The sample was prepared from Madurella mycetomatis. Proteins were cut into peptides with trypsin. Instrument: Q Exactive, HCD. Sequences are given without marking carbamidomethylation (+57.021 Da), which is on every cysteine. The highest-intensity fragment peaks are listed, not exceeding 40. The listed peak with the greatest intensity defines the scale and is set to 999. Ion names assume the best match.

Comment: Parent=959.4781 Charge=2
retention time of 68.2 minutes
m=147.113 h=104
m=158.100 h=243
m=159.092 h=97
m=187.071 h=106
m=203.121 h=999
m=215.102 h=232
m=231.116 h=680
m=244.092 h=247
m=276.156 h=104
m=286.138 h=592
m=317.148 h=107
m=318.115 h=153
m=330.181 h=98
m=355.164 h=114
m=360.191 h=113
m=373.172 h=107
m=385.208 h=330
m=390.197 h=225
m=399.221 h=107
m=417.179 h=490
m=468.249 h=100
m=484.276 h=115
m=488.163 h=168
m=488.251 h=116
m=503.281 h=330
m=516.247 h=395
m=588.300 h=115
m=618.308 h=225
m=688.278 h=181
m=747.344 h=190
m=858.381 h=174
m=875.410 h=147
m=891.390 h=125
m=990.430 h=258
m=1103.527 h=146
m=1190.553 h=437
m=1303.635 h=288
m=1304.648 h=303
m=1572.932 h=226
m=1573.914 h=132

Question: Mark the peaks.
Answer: y1+ (147.113), y2+ (276.156), y3+ (390.197), y4+ (503.281), y5+ (618.308), y6+ (747.344), y7+ (875.410), y8+ (990.430), y9+ (1103.527), y10+ (1190.553), y11+ (1303.635), b2+ (231.116), b3+ (330.181), b5+ (516.247), y3-NH3+ (373.172), y7-NH3+ (858.381), a2+ (203.121), a5+ (488.251), int(DA) (187.071), int(VD) (215.102), int(DQ) (244.092), int(VDA) (286.138), int(VVDA) (385.208), int(DAVL) (399.221), int(DQED) (488.163), y11+ M+1 (1304.648)

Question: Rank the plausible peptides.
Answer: MVVDAVLSLDQEDLNEK - 0.99

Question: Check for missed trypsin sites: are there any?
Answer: There are none.

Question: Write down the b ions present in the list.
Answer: b2, b3 and b5.

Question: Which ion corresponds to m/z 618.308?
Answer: Identity of m/z 618.308: y5+ - the last 5 residues (DLNEK), charge 1+.

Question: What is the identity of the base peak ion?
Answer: m/z 203.121 is labelled a2+, which refers to the first 2 residues (MV), charge 1+, minus CO.